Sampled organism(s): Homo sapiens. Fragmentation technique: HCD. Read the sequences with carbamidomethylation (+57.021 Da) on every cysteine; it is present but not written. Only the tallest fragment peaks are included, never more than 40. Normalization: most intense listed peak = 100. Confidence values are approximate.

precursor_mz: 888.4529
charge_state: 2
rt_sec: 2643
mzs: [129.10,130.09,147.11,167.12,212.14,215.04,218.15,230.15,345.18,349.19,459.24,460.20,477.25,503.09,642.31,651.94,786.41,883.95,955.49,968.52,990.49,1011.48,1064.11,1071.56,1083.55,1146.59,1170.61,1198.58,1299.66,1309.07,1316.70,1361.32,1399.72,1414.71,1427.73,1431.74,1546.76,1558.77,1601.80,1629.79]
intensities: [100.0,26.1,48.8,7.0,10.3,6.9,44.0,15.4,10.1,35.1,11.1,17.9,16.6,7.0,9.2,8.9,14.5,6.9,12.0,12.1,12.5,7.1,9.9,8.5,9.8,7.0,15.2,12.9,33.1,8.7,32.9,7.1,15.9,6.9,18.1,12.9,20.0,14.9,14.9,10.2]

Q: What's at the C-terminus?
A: K, lysine.

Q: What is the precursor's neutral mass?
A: Multiplying (m/z − 1.00728) by 2 gives a neutral mass of 1774.891 Da.

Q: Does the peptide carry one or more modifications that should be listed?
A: Modified: yes (deamidation on N4).

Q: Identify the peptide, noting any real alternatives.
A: TKDN(deam)GIRPSSLEQMAK
ID confidence: very high

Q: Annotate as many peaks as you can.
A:
- y1-H2O+, 129.10
- y1+, 147.11
- y2+, 218.15
- y3+, 349.19
- b12+, 1299.66
- y12+, 1316.70
- y1-NH3+, 130.09
- y14+, 1546.76
- b13+, 1427.73
- b4+, 460.20
- y4+, 477.25
- a13+, 1399.72
- b2+, 230.15
- b11+, 1170.61
- b14+, 1558.77
- a15+, 1601.80
- b7+, 786.41
- y13+, 1431.74
- y9+, 990.49
- y4-H2O+, 459.24
- b2-H2O+, 212.14
- b15+, 1629.79
- b3+, 345.18
- PSSLEQ internal, 642.31
- y10+, 1146.59
- y13-NH3+, 1414.71